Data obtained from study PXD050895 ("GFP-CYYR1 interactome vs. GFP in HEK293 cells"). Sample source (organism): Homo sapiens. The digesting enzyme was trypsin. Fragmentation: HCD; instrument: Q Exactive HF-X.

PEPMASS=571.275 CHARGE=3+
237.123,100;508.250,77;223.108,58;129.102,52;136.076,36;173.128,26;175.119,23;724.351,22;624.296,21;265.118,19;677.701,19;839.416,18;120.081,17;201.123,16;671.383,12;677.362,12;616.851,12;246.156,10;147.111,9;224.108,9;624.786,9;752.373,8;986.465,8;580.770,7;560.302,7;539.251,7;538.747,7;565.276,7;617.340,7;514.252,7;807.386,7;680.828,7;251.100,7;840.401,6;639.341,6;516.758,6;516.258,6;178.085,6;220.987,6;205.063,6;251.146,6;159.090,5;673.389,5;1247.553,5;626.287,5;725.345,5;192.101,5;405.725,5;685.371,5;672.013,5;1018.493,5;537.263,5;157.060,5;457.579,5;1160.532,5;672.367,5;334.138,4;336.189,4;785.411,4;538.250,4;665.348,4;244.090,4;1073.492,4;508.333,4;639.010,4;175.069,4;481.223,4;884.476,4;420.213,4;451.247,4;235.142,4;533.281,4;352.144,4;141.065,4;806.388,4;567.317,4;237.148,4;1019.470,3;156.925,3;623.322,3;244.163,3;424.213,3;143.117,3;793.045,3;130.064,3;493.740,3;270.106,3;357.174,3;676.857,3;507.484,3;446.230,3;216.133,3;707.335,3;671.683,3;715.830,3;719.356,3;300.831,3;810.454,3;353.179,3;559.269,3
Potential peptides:
1) TYSLSSSFSSSSSTRK	99%
Calculated mass: 1710.8061 Da | Intensity explained: 41% | Bonds covered: 10 of 15 | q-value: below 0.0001 | Species: Homo sapiens | Precursor neutral mass: 1710.803 Da
Fragment ions: 120.08 (Imm-F), 129.10 (y1-H2O+), 136.08 (Imm-Y), 147.11 (y1+), 237.12 (a2+), 237.15 (y4-H2O++), 265.12 (b2+), 334.14 (b3-H2O+), 352.14 (b3+), 420.21 (y8++), 493.74 (y9++), 537.26 (y10++), 560.30 (y5-H2O+), 565.28 (precursor-H2O+++), 580.77 (y11++), 624.30 (y12++), 665.35 (y6+), 680.83 (y13++), 715.83 (y14-NH3++), 724.35 (y14++), 752.37 (y7+), 839.42 (y8+), 986.47 (y9+), 1073.49 (y10+), 1160.53 (y11+), 1247.55 (y12+)